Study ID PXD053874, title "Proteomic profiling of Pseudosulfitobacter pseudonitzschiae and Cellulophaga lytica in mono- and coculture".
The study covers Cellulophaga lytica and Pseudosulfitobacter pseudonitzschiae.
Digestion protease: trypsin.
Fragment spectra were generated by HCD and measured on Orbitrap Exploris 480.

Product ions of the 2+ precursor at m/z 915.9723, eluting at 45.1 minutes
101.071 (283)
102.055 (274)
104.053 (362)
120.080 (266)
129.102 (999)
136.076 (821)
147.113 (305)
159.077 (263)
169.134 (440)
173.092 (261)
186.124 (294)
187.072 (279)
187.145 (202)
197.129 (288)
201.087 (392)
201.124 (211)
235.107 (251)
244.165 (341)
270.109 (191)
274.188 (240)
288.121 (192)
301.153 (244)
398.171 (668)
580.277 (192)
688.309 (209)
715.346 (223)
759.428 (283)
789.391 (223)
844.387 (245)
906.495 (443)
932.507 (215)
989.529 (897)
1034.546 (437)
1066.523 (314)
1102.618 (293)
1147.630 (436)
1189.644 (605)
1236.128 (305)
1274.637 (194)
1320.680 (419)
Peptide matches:
1. AYYLMSLGSSLNGLVDK, probability 0.99
Monoisotopic mass: 1829.9233 Da | Precursor mass error: +3.7 ppm | Bonds covered: 8 of 16 | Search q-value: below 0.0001 | Protein match: Oxygen sensor histidine kinase NreB (Celly_2030, F0RDU1) | Species: Cellulophaga lytica | Neutral mass: 1829.930 Da | Residues whose order the peaks leave open: A1-Y2, S9-D16
Fragment annotation: 104.05 M immonium | 129.10 y1-H2O+ | 136.08 Y immonium | 147.11 y1+ | 235.11 b2+ | 398.17 b3+ | 932.51 y9+ | 989.53 y10+ | 1102.62 y11+ | 1189.64 y12+ | 1320.68 y13+